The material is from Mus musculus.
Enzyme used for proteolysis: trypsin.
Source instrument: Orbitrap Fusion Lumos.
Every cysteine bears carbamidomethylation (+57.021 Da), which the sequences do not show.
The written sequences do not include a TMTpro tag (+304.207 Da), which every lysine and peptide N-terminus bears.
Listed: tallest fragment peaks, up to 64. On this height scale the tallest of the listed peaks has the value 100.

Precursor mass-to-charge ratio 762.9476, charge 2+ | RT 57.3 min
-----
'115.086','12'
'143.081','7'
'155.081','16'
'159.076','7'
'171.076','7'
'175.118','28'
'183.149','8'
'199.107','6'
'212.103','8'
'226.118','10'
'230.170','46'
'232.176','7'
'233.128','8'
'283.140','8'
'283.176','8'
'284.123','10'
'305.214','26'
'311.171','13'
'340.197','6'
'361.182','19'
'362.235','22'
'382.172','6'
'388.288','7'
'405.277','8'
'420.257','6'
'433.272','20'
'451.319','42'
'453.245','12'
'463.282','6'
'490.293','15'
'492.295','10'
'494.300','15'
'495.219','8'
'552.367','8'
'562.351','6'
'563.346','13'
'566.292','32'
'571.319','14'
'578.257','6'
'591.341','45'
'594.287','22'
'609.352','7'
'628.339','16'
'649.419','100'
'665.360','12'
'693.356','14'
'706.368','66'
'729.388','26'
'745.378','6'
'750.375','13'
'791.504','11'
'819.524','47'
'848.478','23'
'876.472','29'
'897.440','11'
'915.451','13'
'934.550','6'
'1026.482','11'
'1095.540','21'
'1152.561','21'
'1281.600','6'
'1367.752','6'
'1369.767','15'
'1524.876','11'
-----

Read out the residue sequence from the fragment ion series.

Precursor neutral mass is 1523.881 Da (m/z 762.9476, charge state 2+).

y series from the C-terminal end, starting value H2O + H+ (19.018):
y1 451.319: +432.301 = K(+304.21)
y2 552.367: +101.048 = T
y3 649.419: +97.052 = P
y5 819.524: +170.105 = a gap that may be A + V, or G + L/I (this step gives no order)
y6 934.550: +115.026 = possibly D
Beyond the last y ion, up to the whole peptide (MH+): 590.34 = an unassigned stretch

From a start of one proton (1.007), the b ions read from the N-terminal end:
b1 362.235: +361.228 = G with the terminal +304.21
b2 433.272: +71.037 = A
b3 490.293: +57.021 = G
b4 591.341: +101.048 = T
b5 706.368: +115.027 = possibly D
b7 876.472: +170.104 = a gap that may be A + V, or G + L/I (this step gives no order)
From the final b ion to the full peptide (MH+, water subtracted): 630.41 = an unassigned stretch

Putting the steps together: GAGT[gap 115.027][gap 170.104]PTK. This is not a full sequence.

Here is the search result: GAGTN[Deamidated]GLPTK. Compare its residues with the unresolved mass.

115.027 = N[Deamidated] (calculated 115.027)
170.104 = GL (calculated 170.106)
Peptide mass: 1523.880 Da (calculated).

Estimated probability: 0.99
Labelled peaks: 305.214 is whole tag, 362.235 is b1, 405.277 is a2, 433.272 is b2, 451.319 is y1, 490.293 is b3, 552.367 is y2, 563.346 is a4, 591.341 is b4, 649.419 is y3, 706.368 is b5, 745.378 is b6-H2O, 819.524 is y5, 848.478 is a7, 876.472 is b7, 934.550 is y6, 1524.876 is parent